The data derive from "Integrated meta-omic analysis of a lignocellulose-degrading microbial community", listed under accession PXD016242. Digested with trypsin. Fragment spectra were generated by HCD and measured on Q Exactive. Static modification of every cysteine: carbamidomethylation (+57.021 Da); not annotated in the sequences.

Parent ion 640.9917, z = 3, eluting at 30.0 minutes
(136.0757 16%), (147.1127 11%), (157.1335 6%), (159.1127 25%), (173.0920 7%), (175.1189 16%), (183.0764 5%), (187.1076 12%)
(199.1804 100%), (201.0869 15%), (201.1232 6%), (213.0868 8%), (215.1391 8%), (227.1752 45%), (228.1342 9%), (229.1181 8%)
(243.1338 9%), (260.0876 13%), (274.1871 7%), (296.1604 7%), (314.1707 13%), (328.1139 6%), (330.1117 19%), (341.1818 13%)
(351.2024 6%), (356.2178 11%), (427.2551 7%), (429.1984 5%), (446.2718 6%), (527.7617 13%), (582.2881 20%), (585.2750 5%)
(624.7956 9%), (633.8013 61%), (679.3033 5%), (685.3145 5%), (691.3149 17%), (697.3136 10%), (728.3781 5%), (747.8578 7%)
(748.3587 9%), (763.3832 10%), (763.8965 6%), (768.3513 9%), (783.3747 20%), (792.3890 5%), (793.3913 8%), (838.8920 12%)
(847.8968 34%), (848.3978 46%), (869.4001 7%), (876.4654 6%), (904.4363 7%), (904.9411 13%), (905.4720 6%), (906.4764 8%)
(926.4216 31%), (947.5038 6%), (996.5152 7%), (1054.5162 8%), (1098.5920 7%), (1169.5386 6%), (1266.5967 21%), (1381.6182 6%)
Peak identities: 147.1127 is y1, 173.0920 is internal-TA, 183.0764 is internal-EA-H2O, 199.1804 is a2, 201.0869 is internal-EA, 201.1232 is internal-ID-CO, 213.0868 is internal-DP, 215.1391 is internal-LE-CO, 227.1752 is b2, 229.1181 is internal-ID, 243.1338 is internal-LE, 260.0876 is internal-DSG, 296.1604 is internal-LEA-H2O, 314.1707 is internal-LEA, 328.1139 is internal-DPD, 341.1818 is internal-PDK, 351.2024 is y3, 356.2178 is b3, 427.2551 is b4, 429.1984 is internal-EAID, 527.7617 is y11++, 582.2881 is y6, 585.2750 is y12++, 624.7956 is y13-H2O++, 633.8013 is y13++, 679.3033 is y7-H2O, 691.3149 is y14++, 697.3136 is y7, 747.8578 is y15++, 748.3587 is y15++ 13C, 768.3513 is y8, 783.3747 is y16++, 838.8920 is y17-H2O++, 847.8968 is y17++, 848.3978 is y17++ 13C, 869.4001 is y9, 904.4363 is y18++, 904.9411 is y18++ 13C, 926.4216 is y10, 1054.5162 is y11, 1169.5386 is y12, 1266.5967 is y13, 1381.6182 is y14
Peptide: LLEAIDPDKGTADSGSGFK (99%)
Modifications: none; Calculated mass: 1919.9476 Da; Matched intensity: 78%; Backbone bonds with an ion: 15 of 18; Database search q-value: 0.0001; Protein's organism: Acetivibrio thermocellus; Residues whose order the peaks leave open: S14-S16, G17-F18